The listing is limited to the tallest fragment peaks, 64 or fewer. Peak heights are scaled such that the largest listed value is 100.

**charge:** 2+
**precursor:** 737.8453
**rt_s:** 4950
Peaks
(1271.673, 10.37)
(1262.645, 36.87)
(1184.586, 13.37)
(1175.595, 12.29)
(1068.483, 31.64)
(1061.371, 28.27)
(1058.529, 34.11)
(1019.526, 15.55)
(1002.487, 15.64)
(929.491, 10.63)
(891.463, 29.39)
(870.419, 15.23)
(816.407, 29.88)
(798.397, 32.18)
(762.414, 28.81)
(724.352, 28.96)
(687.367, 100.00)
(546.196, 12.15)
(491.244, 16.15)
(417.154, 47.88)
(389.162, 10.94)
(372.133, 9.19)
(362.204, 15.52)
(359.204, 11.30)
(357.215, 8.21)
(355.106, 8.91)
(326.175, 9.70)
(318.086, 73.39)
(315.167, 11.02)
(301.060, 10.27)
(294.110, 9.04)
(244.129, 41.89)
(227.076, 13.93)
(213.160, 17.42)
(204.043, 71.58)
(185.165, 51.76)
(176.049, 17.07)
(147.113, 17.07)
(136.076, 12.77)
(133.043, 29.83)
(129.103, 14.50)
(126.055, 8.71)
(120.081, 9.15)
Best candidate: (carb)-C(cam)NVELEPVENTK, probability 0.90
Mods: carbamylation on the N-terminus and carbamidomethylation on C1
Elemental formula: C60H99N17O24S
Theoretical neutral mass: 1473.6770 Da
Precursor mass error: -0.6 ppm
Explained intensity: 53%
Bonds covered: 9 of 11
From protein: Sucrose synthase (SHCRBa_119_B13_R_140, A0A059Q181)
Residues: 354-365
Precursor neutral mass: 1473.676 Da
Order not fixed by the main ion series: P7-V8, N10-T11
Peaks accounted for:
129.10  y1-H2O+
133.04  immonium C(cam)
147.11  y1+
176.05  a1+
204.04  b1+
301.06  b2-NH3+
318.09  b2+
362.20  y3+
389.16  a3+
417.15  b3+
491.24  y4+
546.20  b4+
687.37  y6+
798.40  y7-H2O+
816.41  y7+
929.49  y8+
1058.53  y9+

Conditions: The protease here was trypsin. Instrument of acquisition: Q Exactive.